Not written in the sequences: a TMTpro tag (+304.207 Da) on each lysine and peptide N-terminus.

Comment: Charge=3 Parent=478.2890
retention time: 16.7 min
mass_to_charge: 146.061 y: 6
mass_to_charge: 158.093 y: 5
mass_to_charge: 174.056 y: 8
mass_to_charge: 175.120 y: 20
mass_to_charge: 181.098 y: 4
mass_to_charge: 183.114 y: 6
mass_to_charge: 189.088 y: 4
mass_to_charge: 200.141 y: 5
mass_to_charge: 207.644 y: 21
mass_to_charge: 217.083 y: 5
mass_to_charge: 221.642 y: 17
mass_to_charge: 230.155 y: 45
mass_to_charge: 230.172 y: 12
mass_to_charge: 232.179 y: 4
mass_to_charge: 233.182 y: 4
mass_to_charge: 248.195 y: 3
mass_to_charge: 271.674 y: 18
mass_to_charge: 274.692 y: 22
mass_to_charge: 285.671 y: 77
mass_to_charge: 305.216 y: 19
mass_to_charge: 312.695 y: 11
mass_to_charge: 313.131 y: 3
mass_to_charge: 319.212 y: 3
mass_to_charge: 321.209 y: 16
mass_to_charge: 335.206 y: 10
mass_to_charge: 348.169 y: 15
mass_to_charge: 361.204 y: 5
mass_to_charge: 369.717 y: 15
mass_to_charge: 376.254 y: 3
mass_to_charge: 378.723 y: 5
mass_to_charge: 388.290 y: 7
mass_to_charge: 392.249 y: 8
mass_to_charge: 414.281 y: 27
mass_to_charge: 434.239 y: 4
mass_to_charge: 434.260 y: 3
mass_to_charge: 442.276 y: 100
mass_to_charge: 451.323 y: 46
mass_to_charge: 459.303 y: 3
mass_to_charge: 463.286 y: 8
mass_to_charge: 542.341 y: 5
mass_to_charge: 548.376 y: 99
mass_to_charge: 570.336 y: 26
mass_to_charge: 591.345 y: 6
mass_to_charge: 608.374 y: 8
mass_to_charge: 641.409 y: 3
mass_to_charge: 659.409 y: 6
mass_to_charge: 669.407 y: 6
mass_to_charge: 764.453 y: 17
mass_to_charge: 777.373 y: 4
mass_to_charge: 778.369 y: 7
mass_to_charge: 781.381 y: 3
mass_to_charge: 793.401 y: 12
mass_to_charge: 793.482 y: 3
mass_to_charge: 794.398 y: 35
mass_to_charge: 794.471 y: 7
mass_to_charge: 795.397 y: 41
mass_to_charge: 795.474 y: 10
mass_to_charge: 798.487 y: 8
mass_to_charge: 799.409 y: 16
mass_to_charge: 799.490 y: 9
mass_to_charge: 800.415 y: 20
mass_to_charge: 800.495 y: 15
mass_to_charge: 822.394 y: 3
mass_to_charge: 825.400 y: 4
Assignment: HQVSEPK
P(correct): 98%
Molecular formula: C51[13C]14H107N13[15N]4O18; Theoretical neutral mass: 1431.8331 Da; Mass error: +8.4 ppm; Explained intensity: 53%; Backbone bonds with an ion: 6 of 6; From protein: DNA (cytosine-5)-methyltransferase 1 (Dnmt1, P13864); Residues: 1125-1131; Taxon: Mus musculus; Observed mass: 1431.845 Da; Stretches of unproven order: none
Peak annotations: 189.088 [int SE-CO], 217.083 [int SE], 221.642 [b1^2+], 274.692 [y2^2+], 285.671 [b2^2+], 305.216 [tag ion], 335.206 [b3^2+], 369.717 [b4-H2O^2+], 378.723 [b4^2+], 414.281 [a1], 434.239 [b5-H2O^2+], 442.276 [b1], 451.323 [y1], 542.341 [a2], 548.376 [y2], 570.336 [b2], 641.409 [a3], 659.409 [y3-H2O], 669.407 [b3], 764.453 [y4]

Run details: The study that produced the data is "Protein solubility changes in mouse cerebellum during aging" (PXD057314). The sample was prepared from Mus musculus. Conditions of this sample: run type: fraction series; material: cerebellum; fraction: 64. Cleaved with trypsin. Measured on Orbitrap Exploris 480 (HCD).